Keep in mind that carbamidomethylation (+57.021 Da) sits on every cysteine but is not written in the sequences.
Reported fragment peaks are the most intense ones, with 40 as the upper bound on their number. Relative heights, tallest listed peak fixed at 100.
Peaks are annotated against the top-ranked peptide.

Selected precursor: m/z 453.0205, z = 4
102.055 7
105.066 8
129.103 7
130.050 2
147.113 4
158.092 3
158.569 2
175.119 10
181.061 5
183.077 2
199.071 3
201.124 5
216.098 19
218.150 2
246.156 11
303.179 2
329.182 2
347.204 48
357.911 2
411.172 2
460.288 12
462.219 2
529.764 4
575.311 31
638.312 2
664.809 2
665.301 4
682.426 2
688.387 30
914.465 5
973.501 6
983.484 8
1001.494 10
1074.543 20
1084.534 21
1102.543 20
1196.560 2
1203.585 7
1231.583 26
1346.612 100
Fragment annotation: 102.06 is imm(E) | 129.10 is y1-H2O | 147.11 is y1 | 183.08 is b2-NH3 | 682.43 is y6
Putative peptide: AQETKGKATVILAHTIK (confidence 60%) or another sequence or form (confidence 40%)

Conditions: Derived from Escherichia coli. Conditions of this sample: strain: chi1488 (minicell-producing); material: minicells (cell poles); extract: anti-GFP pull-down of MS2-GFP-bound RNA, on-bead tryptic digest. Proteolysis was carried out with trypsin. Spectra from Q Exactive Plus. Where isotope peaks gave a fragment's charge, it was converted to its singly charged m/z.